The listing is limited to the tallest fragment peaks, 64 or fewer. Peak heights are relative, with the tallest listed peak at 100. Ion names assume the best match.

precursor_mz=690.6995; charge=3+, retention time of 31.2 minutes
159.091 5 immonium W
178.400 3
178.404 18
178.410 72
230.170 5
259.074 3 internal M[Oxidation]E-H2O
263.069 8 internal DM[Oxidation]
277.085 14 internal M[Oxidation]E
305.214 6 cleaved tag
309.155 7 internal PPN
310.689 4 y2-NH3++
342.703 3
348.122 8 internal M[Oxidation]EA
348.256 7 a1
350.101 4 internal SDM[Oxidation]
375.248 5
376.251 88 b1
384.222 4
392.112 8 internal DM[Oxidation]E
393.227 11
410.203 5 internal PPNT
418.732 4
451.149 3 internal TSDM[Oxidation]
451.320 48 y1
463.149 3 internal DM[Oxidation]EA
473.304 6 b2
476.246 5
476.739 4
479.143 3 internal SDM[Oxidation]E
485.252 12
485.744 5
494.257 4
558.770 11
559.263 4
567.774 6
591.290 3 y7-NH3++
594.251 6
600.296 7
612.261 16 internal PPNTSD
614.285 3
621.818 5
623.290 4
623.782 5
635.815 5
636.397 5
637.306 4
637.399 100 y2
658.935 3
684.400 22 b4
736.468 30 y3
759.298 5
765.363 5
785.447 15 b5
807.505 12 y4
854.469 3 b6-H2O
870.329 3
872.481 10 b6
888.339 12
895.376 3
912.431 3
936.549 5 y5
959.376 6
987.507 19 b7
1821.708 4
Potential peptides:
  [TMTpro]-APPNTSDM[Oxidation]EAVWK[TMTpro] (99%)
Modified residues: a TMTpro tag on the N-terminus, oxidation on M8 and a TMTpro tag on K13
Elemental formula: C79[13C]14H146N18[15N]4O28S
Mass error: +0.9 ppm
Intensity explained: 64%
Backbone bonds with an ion: 11 of 12
Protein match: Vesicle-associated membrane protein-associated protein A (VAPA, Q9P0L0)
Location: 102-114
Organism: Homo sapiens
Cleavage: one end was not made by the enzyme
Order not shown by the fragments: P3-N4

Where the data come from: Sampled organism(s): Homo sapiens. The sample: strain: HCT116; material: cell lysate; extract: soluble fraction after 48-58 °C heat gradient; multiplexed treatments: water control, O-acetyl-ADP-ribose, ADP-ribose, nicotinamide, NAD, AMP (1 mM each). The peptides come from proteins digested with trypsin. The peptide ions were fragmented by HCD; the mass spectrometer was Orbitrap Fusion Lumos.